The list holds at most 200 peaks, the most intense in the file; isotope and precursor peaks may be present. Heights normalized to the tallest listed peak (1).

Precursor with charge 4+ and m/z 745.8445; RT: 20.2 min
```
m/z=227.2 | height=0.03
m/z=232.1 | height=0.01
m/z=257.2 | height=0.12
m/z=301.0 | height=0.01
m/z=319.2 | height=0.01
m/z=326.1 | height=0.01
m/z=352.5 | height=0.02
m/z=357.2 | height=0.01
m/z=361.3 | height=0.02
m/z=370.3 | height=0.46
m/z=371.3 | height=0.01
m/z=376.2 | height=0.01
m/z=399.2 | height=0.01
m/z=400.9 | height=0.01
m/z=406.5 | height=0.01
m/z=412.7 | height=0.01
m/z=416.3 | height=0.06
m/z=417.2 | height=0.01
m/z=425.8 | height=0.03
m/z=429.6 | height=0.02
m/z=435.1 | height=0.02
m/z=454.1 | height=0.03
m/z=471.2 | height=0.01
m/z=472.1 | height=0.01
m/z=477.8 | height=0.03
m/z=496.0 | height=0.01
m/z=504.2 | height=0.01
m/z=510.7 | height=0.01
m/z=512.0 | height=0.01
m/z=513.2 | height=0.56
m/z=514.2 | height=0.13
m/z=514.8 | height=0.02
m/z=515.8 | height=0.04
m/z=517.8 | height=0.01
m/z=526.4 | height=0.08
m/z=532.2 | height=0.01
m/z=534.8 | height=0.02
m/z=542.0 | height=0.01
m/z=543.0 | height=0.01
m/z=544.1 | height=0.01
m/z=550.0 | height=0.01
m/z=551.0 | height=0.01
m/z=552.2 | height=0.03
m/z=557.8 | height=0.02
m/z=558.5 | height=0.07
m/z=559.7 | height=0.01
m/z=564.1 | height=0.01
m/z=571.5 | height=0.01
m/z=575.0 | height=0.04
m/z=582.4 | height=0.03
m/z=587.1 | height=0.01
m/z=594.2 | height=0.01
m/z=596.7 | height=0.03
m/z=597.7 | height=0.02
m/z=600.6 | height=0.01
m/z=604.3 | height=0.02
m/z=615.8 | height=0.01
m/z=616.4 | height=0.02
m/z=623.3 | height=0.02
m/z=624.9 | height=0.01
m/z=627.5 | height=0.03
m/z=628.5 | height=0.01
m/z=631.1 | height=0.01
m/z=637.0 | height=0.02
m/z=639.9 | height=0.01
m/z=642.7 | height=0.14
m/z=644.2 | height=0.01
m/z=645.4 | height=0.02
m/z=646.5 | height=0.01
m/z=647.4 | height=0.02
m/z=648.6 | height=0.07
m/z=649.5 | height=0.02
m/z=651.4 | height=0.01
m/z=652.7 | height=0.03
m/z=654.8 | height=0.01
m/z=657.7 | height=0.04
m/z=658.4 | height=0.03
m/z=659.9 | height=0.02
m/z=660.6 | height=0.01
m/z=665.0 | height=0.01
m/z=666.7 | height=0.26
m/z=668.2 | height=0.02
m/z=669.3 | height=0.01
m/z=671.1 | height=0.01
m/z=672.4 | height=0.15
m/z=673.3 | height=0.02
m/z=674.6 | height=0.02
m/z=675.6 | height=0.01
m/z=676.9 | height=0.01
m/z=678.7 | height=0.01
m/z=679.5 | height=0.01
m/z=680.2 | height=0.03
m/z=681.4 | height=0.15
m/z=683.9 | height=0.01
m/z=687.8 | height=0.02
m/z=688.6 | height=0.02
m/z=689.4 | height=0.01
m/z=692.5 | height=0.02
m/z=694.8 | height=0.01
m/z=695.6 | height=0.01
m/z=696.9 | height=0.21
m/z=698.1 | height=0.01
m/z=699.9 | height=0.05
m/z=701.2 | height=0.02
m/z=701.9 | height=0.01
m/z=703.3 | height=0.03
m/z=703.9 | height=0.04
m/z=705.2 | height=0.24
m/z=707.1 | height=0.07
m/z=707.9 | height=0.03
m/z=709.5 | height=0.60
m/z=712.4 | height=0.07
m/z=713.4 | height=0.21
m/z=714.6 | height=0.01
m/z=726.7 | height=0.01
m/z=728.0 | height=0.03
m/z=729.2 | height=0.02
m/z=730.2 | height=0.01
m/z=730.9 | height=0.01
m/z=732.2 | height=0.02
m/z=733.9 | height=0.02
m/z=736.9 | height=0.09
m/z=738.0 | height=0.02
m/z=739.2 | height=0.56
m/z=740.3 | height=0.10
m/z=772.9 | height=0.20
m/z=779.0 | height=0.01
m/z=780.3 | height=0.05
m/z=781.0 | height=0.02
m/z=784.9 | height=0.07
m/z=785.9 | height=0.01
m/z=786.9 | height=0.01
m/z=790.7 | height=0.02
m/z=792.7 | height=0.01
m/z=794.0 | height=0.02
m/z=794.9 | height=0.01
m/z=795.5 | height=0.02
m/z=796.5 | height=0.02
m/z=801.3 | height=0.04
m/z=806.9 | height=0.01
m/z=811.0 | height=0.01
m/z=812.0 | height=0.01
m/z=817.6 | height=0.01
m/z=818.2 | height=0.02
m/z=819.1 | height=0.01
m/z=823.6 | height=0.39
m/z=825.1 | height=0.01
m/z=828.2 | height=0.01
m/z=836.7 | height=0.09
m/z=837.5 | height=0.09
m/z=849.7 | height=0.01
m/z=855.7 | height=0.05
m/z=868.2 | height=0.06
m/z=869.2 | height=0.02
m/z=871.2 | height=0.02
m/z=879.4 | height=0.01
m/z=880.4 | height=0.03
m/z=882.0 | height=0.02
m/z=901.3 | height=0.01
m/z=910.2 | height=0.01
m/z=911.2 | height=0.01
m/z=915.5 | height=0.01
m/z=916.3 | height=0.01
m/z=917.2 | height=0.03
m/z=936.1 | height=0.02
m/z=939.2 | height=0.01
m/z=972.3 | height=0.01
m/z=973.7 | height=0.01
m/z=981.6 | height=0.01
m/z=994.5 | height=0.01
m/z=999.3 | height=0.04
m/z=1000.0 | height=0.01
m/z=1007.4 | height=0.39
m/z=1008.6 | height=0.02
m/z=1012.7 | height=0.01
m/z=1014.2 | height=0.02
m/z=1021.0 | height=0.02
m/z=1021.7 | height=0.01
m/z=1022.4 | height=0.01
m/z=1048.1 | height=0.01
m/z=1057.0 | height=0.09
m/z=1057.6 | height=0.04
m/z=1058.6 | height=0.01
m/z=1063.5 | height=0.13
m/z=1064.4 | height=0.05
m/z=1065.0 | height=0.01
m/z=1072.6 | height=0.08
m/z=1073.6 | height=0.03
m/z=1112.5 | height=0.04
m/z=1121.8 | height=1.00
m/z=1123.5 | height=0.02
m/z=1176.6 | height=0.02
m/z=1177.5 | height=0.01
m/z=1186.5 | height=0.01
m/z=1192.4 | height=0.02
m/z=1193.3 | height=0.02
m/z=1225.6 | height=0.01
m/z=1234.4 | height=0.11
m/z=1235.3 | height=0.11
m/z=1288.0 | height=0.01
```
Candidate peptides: {"(tmt)-RREEGPPPPSPDGASS(ph)DAEPEPPSGR": "likely, 70%", "(tmt)-RREEGPPPPSPDGAS(ph)SDAEPEPPSGR": "long shot, 25%"}
Same sequence; the site is what is uncertain.
Observed mass: 2979.349 Da
Annotated peaks (top candidate):
416.3: y4
513.2: y5
257.2: y5++
739.2: y7
370.3: y7++
666.7: b10++
772.9: b12++
836.7: b14++
880.4: b15++
1057.0: b18++
705.2: b18+++
1121.8: b19++
823.6: b21+++
672.4: b18-H3PO4+++
1072.6: b19-H3PO4++
681.4: y13-H2O++ or b17+++
1234.4: b21++ or b22-H3PO4++
417.2: y4 isotope
514.2: y5 isotope
740.3: y7 isotope

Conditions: The sample was prepared from Homo sapiens. Experimental condition: strain: HEK293T; material: cells; extract: phosphopeptide enrichment (Fe-NTA); fraction: 2. Digestion enzyme: trypsin. Acquisition: CID on Orbitrap Fusion Lumos. MS2 resolution: low (0.5 m/z tolerance).